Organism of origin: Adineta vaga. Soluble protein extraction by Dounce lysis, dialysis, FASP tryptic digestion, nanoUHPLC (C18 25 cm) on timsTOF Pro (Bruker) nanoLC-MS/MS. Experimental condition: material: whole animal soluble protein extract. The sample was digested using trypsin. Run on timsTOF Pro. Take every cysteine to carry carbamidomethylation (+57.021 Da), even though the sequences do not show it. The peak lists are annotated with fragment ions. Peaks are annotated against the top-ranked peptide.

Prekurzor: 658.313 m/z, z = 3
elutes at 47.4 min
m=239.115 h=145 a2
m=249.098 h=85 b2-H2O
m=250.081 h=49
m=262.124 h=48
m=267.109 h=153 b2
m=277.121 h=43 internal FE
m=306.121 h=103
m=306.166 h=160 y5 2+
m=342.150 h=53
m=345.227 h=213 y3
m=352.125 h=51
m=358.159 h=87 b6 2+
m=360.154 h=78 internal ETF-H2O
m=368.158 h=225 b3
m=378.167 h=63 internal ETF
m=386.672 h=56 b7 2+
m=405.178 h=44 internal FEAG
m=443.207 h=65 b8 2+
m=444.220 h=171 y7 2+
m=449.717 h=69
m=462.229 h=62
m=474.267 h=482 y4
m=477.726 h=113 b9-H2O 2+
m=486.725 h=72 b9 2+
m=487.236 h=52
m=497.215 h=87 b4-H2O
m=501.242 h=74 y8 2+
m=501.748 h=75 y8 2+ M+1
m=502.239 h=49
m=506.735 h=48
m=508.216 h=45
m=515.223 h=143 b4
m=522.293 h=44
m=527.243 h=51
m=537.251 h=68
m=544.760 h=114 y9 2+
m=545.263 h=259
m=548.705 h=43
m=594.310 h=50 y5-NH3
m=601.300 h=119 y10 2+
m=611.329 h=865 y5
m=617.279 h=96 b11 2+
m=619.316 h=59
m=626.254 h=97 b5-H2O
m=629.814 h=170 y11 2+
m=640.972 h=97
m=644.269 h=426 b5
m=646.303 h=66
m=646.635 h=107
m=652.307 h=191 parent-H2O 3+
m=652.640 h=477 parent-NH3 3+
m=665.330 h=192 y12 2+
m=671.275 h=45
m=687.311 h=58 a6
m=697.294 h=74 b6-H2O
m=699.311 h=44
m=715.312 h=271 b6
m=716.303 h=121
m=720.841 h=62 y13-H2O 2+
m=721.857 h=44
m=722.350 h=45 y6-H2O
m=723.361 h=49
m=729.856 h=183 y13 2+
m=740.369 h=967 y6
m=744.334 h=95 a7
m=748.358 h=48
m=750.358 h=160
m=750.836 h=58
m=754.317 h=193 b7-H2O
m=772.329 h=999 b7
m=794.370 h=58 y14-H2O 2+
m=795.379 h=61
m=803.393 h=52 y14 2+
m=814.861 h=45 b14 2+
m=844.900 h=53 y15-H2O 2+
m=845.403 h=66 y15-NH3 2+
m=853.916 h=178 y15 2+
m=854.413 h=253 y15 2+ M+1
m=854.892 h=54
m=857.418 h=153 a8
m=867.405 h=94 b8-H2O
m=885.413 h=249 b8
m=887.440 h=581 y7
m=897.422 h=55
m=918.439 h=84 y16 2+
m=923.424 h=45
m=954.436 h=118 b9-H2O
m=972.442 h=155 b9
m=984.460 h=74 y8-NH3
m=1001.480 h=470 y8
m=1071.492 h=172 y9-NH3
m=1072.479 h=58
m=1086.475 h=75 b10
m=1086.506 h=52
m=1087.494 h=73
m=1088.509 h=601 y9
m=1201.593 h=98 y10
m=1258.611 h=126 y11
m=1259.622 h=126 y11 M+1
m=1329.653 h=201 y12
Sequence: HETFEAGLSNFEHEGIR, very high
Mods: none
Cleavages seen: 14 of 16
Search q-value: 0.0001
Neutral mass: 1971.917 Da